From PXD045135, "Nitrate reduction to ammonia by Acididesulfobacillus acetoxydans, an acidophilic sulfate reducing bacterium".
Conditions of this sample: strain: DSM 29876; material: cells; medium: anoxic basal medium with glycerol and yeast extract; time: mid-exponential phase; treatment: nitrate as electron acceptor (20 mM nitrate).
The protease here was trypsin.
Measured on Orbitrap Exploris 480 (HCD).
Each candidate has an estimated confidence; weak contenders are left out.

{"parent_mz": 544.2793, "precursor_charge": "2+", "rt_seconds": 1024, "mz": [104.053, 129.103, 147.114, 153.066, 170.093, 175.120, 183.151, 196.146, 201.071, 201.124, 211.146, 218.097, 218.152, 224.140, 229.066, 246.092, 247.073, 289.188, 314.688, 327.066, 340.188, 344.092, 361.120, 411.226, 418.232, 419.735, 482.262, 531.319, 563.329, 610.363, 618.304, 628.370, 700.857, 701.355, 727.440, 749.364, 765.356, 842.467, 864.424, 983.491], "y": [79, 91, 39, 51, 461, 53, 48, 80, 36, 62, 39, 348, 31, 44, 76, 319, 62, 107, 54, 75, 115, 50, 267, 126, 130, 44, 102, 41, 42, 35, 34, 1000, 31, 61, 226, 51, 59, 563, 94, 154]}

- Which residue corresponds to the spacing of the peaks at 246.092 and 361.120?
  Delta = 115.028; match: aspartate (D) (residue mass 115.027).

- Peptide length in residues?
  A total of 10 residues.

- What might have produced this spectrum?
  {"NMDVPIEAAK": "99%"}

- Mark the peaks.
  - Imm-M, 104.053
- y(1)-H2O, 129.103
- y(1), 147.114
- internal PI-CO, 183.151
- y(2)-NH3, 201.124
- internal PI, 211.146
- a(2), 218.097
- y(2), 218.152
- b(2)-NH3, 229.066
- b(2), 246.092
- y(3), 289.188
- y(6)^2+, 314.688
- internal PIE, 340.188
- b(3)-NH3, 344.092
- b(3), 361.120
- internal PIEA, 411.226
- y(4), 418.232
- internal PIEAA, 482.262
- y(5), 531.319
- y(6)-H2O, 610.363
- y(6), 628.370
- y(7), 727.440
- y(8), 842.467

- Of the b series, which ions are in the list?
  b2 and b3.

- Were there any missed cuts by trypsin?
  Missed sites: 0.